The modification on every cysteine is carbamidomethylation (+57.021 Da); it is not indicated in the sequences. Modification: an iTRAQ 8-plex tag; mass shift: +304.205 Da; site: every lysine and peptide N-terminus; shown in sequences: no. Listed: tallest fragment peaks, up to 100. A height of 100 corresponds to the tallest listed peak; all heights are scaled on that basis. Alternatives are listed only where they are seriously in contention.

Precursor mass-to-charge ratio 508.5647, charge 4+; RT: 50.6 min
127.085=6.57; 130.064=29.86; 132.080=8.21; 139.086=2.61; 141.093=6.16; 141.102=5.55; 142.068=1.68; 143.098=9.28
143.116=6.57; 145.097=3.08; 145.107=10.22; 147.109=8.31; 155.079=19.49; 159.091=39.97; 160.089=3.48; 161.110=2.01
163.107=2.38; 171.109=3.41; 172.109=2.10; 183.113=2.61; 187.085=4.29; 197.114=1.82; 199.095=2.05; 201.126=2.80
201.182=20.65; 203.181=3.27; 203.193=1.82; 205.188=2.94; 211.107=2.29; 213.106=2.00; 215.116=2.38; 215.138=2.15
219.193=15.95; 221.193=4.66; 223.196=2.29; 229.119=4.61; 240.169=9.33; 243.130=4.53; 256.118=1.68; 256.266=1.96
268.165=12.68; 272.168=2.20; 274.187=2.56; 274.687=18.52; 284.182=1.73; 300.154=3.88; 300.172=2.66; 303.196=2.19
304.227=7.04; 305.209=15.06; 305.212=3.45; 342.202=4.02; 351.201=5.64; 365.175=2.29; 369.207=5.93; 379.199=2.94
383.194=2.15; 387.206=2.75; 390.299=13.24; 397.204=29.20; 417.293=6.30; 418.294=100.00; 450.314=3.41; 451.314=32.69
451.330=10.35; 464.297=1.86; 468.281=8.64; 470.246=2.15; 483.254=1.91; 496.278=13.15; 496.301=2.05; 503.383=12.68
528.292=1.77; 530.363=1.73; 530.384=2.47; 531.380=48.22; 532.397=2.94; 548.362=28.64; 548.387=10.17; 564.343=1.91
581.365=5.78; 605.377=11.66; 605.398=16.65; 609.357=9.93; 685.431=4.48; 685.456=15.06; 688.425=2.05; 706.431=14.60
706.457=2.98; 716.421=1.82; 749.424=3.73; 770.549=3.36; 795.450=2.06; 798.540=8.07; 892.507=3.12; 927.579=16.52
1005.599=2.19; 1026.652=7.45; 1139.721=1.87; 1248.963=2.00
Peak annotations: y1 at 451.314 | y2 at 548.362 | y2²⁺ at 274.687 | y3 at 605.398 | y3²⁺ at 303.196 | y4 at 706.431 | y5 at 892.507 | y6 at 1005.599 | b1 at 418.294 | b2 at 531.380 | b4 at 685.456 | b5 at 798.540 | b6 at 927.579 | b7 at 1026.652 | b8 at 1139.721 | y4-H2O at 688.425 | a1 at 390.299 | a2 at 503.383 | internal PG-CO at 127.085 | internal PG at 155.079 | internal EV-H2O at 211.107 | internal IE-CO at 215.138 | internal EV at 229.119 | internal IE at 243.130 | internal LPG at 268.165 | internal GIE at 300.154 | internal IEV at 342.202 | internal PGIE at 397.204 | internal PGIEV at 496.278 | internal PGIEVL at 609.357 | Imm-W at 159.091 | intact tag at 305.212
Assignment: LLPGIEVLWTGPK (prob. 99%)
Mods: only the fixed ones | Molecular formula: C83[13C]14H159N21[15N]2O23 | Theoretical neutral mass: 2030.2390 Da | Bonds covered: 11 of 12 | Protein's organism: Mus musculus

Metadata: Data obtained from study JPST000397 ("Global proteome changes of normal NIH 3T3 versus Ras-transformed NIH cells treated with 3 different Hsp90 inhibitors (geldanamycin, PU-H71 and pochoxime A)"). Sample organism: Mus musculus. Experimental condition: material: cultured fibroblast cells; time: 24 h treatment; medium: DMEM with 10% fetal bovine serum; mixed in run: normal NIH-3T3 and Ras-transformed NIH-3T3 cells treated with vehicle (DMSO), geldanamycin, PU-H71 or pochoxime A. For digestion, trypsin was used. Recorded on TripleTOF 5600.